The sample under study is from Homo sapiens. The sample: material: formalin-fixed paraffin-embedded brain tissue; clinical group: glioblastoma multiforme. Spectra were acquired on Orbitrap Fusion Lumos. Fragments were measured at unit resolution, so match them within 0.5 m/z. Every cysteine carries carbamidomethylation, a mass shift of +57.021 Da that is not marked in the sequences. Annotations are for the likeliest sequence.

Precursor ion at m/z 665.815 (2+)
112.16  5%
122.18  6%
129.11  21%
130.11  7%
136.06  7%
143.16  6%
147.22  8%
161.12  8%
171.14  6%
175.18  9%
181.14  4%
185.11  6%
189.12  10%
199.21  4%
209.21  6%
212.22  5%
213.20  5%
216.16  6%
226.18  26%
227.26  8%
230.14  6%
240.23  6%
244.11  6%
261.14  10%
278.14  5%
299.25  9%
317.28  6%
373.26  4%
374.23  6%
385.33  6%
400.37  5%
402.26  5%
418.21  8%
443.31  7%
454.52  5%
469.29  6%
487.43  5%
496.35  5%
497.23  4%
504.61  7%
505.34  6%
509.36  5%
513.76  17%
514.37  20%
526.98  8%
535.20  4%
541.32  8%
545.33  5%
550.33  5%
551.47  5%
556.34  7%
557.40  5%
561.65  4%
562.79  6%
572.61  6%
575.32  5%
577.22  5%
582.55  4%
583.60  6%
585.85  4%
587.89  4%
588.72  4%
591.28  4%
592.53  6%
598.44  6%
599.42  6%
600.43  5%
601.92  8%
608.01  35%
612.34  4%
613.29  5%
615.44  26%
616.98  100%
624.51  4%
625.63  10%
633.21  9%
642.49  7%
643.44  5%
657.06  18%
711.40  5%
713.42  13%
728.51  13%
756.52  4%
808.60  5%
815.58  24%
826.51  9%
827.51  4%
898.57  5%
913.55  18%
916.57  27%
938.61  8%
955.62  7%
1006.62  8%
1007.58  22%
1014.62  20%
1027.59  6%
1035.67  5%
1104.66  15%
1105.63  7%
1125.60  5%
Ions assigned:
y1: 147.22
y2: 261.14
y3: 374.23
y4: 541.32
y5: 612.34
y6: 713.42
y7: 826.51
y8: 913.55
y9: 1014.62
b2: 189.12
b3: 317.28
b4: 418.21
b5: 505.34
y1-H2O: 129.11
y4-H3PO4: 443.31
y5-H3PO4: 514.37
y6-H3PO4: 615.44
y7-H3PO4: 728.51
y8-H3PO4: 815.58
y9-H3PO4: 916.57
y10-NH3: 1125.60
b2-H2O: 171.14
b3-H2O: 299.25
a2: 161.12
parent-H3PO4^2: 616.98
parent-H2O^2: 657.06
y7 isotope: 827.51
Ranked matches: {"TSQTSLTAS[Phospho]INK": 0.99}
PTMs: phosphorylation on S9
Calculated monoisotopic mass: 1329.6177 Da
Backbone bonds with an ion: 10 of 11
Precursor neutral mass: 1329.615 Da